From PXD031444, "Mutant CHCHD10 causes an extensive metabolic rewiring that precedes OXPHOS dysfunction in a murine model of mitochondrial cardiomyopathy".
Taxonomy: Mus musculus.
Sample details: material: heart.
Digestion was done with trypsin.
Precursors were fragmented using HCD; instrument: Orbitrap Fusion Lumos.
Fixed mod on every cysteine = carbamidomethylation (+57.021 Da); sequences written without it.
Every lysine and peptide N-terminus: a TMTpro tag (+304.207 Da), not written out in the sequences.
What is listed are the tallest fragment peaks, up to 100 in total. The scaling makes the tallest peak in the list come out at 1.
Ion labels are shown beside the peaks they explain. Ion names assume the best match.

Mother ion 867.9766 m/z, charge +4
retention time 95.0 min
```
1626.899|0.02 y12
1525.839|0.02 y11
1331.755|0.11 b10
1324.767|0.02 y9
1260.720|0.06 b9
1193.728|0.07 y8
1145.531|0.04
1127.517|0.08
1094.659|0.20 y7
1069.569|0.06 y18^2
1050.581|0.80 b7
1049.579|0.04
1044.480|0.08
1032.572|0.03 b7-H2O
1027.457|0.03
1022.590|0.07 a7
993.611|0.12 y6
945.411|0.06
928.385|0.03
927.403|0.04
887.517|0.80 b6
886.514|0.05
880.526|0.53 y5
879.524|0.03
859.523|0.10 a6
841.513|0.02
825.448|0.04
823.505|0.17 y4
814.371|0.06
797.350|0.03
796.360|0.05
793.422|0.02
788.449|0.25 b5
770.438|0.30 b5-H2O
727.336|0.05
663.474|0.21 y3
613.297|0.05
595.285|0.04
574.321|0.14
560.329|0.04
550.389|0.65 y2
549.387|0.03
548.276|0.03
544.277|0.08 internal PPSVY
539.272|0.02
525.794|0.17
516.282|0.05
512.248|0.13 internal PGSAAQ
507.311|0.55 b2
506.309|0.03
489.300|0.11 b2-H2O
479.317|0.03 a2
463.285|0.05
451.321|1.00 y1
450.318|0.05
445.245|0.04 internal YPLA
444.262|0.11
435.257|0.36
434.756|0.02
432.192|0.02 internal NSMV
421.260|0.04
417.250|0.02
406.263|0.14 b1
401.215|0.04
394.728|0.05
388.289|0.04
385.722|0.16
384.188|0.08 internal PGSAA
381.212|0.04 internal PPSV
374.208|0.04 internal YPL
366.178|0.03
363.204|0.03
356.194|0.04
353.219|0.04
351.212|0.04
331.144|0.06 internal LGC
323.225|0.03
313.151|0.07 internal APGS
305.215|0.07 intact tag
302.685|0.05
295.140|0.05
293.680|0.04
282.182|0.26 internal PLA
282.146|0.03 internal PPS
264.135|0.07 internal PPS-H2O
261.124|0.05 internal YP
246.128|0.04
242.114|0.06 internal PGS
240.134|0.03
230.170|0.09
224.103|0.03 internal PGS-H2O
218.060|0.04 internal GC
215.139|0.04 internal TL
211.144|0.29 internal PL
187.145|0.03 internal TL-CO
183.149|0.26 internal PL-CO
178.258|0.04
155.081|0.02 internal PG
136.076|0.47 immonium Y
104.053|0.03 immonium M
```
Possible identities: {"TTPPSVYPLAPGSAAQTNSMVTLGCLVK": "99%"}
Modifications: only the fixed ones; Elemental formula: C141[13C]14H256N34[15N]4O46S2; Monoisotopic mass: 3467.8653 Da; Precursor mass error: +3.4 ppm; Bonds covered: 18 of 27; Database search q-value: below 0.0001; Precursor neutral mass: 3467.877 Da; Stretches of unproven order: P3-S5, P8-L9, P11-Q16, N18-S19